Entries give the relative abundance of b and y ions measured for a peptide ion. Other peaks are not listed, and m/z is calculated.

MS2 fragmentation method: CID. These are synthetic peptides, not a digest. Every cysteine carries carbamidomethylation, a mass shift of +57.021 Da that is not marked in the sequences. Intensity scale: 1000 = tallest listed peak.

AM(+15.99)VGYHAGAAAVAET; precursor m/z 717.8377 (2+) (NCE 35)
(219.080,20) b2 / (249.108,40) y2 / (318.148,30) b3 / (320.145,90) y3 / (375.170,10) b4 / (402.179,10) b8++ / (419.214,80) y4 / (473.216,30) b10++
(490.251,40) y5 / (508.735,170) b11++ / (530.757,10) y11++ / (538.233,30) b5 / (558.269,350) b12++ / (559.267,160) y12++ / (561.288,60) y6 / (593.787,350) b13++
(608.801,420) y13++ / (632.325,10) y7 / (658.309,1000) b14++ / (675.292,60) b6 / (682.319,20) y14++ / (689.346,30) y8 / (746.329,50) b7 / (760.384,20) y9
(803.350,40) b8 / (874.388,140) b9 / (897.442,60) y10 / (945.425,230) b10 / (1016.462,410) b11 / (1060.506,20) y11 / (1115.530,880) b12 / (1117.527,110) y12
(1186.567,410) b13 / (1216.596,80) y13

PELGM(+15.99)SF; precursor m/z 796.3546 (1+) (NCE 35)
(227.103,96) b2 / (253.118,60) y2 / (340.187,361) b3 / (397.208,157) b4 / (400.154,145) y3 / (457.175,193) y4 / (544.244,759) b5 / (570.259,855) y5
(631.276,1000) b6 / (699.302,48) y6

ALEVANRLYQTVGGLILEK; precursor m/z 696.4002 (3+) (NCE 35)
(276.155,20) y2 / (389.239,30) y3 / (413.239,10) b4 / (434.256,10) b8++ / (484.277,10) b5 / (502.324,50) y4 / (515.788,40) b9++ / (529.316,20) y10++
(579.817,40) b10++ / (598.320,20) b6 / (610.848,30) y11++ / (615.408,40) y5 / (630.341,160) b11++ / (667.390,60) y12++ / (672.429,190) y6 / (679.875,230) b12++
(708.386,40) b13++ / (729.451,1000) y7 / (736.896,30) b14++ / (754.421,10) b7 / (793.438,90) b15++ / (802.462,30) y14++ / (828.519,60) y8 / (837.981,30) y15++
(849.981,80) b16++ / (867.505,50) b8 / (887.515,30) y16++ / (906.523,60) b17++ / (929.567,40) y9 / (952.036,90) y17++ / (971.044,60) b18++ / (1030.568,30) b9
(1057.625,20) y10 / (1158.627,10) b10

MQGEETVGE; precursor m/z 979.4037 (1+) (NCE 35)
(446.170,33) b4 / (534.241,33) y5 / (575.213,174) b5 / (676.261,141) b6 / (720.305,87) y7 / (775.329,1000) b7 / (832.351,207) b8 / (848.363,22) y8

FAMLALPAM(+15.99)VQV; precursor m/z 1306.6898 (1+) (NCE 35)
(463.237,20) b4 / (492.249,20) y4 / (534.274,20) b5 / (647.359,30) b6 / (660.339,1000) y6 / (773.423,220) y7 / (815.448,20) b8 / (844.460,80) y8
(957.544,90) y9 / (962.484,150) b9 / (1061.552,410) b10 / (1088.584,60) y10 / (1189.611,250) b11

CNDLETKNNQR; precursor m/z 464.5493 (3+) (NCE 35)
(175.119,107) y1 / (275.081,107) b2 / (303.178,71) y2 / (330.183,71) y5++ / (380.707,750) y6++ / (390.108,143) b3 / (417.220,179) y3 / (431.192,71) b7++
(445.228,286) y7++ / (501.770,643) y8++ / (503.192,107) b4 / (531.263,286) y4 / (559.283,1000) y9++ / (609.264,107) b10++ / (616.305,250) y10++ / (632.234,214) b5
(659.358,36) y5